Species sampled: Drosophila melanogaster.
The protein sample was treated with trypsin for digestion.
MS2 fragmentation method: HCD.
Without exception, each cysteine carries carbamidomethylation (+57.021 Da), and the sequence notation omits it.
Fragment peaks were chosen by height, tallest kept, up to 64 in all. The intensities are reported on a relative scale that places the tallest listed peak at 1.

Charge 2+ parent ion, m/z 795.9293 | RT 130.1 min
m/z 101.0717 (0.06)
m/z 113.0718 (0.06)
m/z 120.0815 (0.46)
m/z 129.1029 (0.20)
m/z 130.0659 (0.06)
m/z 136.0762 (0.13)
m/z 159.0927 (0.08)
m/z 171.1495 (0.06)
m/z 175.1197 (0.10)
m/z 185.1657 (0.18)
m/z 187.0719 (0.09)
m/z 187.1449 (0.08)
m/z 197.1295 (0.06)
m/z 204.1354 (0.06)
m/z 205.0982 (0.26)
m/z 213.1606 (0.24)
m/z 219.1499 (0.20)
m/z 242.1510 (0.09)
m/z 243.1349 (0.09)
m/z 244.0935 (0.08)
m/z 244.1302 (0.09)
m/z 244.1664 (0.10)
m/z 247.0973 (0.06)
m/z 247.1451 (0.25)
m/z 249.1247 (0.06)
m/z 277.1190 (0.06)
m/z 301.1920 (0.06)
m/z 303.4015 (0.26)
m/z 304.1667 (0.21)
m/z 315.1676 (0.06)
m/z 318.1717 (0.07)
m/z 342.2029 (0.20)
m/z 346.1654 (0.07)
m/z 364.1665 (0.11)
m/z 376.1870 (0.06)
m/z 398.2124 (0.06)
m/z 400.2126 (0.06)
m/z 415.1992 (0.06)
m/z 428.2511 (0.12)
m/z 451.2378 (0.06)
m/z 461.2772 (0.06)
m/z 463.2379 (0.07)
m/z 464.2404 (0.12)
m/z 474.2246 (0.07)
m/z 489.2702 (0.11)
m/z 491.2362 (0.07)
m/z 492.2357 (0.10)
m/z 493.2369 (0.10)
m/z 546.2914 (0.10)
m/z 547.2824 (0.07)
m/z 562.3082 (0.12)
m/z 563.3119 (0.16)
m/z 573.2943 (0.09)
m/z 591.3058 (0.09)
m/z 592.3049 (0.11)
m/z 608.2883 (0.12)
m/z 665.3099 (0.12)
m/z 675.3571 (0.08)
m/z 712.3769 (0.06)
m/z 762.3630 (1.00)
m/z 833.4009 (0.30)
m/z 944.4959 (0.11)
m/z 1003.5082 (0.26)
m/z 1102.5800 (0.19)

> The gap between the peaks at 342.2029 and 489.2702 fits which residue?
The residue mass of phenylalanine (F) is 147.0684, which matches the gap of 147.0673.

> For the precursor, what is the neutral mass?
Mass (neutral) 1589.844 Da, computed as (m/z − 1.00728) × 2.

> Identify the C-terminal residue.
Lysine, written K.

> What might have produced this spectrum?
{"VLEFVGLAPGPFCGK": "90%"}

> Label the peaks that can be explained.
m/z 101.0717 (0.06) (?)
m/z 113.0718 (0.06) (?)
m/z 120.0815 (0.46) (imm(F))
m/z 129.1029 (0.20) (y_1-H2O)
m/z 130.0659 (0.06) (?)
m/z 136.0762 (0.13) (?)
m/z 159.0927 (0.08) (?)
m/z 171.1495 (0.06) (?)
m/z 175.1197 (0.10) (?)
m/z 185.1657 (0.18) (a_2)
m/z 187.0719 (0.09) (?)
m/z 187.1449 (0.08) (?)
m/z 197.1295 (0.06) (?)
m/z 204.1354 (0.06) (y_2)
m/z 205.0982 (0.26) (?)
m/z 213.1606 (0.24) (b_2)
m/z 219.1499 (0.20) (?)
m/z 242.1510 (0.09) (int GLA)
m/z 243.1349 (0.09) (?)
m/z 244.0935 (0.08) (?)
m/z 244.1302 (0.09) (?)
m/z 244.1664 (0.10) (?)
m/z 247.0973 (0.06) (?)
m/z 247.1451 (0.25) (?)
m/z 249.1247 (0.06) (?)
m/z 277.1190 (0.06) (?)
m/z 301.1920 (0.06) (?)
m/z 303.4015 (0.26) (?)
m/z 304.1667 (0.21) (int FVG)
m/z 315.1676 (0.06) (?)
m/z 318.1717 (0.07) (?)
m/z 342.2029 (0.20) (b_3)
m/z 346.1654 (0.07) (?)
m/z 364.1665 (0.11) (y_3)
m/z 376.1870 (0.06) (int EFV)
m/z 398.2124 (0.06) (?)
m/z 400.2126 (0.06) (?)
m/z 415.1992 (0.06) (?)
m/z 428.2511 (0.12) (?)
m/z 451.2378 (0.06) (?)
m/z 461.2772 (0.06) (a_4)
m/z 463.2379 (0.07) (?)
m/z 464.2404 (0.12) (?)
m/z 474.2246 (0.07) (?)
m/z 489.2702 (0.11) (b_4)
m/z 491.2362 (0.07) (?)
m/z 492.2357 (0.10) (?)
m/z 493.2369 (0.10) (?)
m/z 546.2914 (0.10) (?)
m/z 547.2824 (0.07) (?)
m/z 562.3082 (0.12) (?)
m/z 563.3119 (0.16) (?)
m/z 573.2943 (0.09) (?)
m/z 591.3058 (0.09) (?)
m/z 592.3049 (0.11) (?)
m/z 608.2883 (0.12) (y_5)
m/z 665.3099 (0.12) (y_6)
m/z 675.3571 (0.08) (?)
m/z 712.3769 (0.06) (?)
m/z 762.3630 (1.00) (y_7)
m/z 833.4009 (0.30) (y_8)
m/z 944.4959 (0.11) (?)
m/z 1003.5082 (0.26) (y_10)
m/z 1102.5800 (0.19) (y_11)

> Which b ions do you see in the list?
b2, b3 and b4.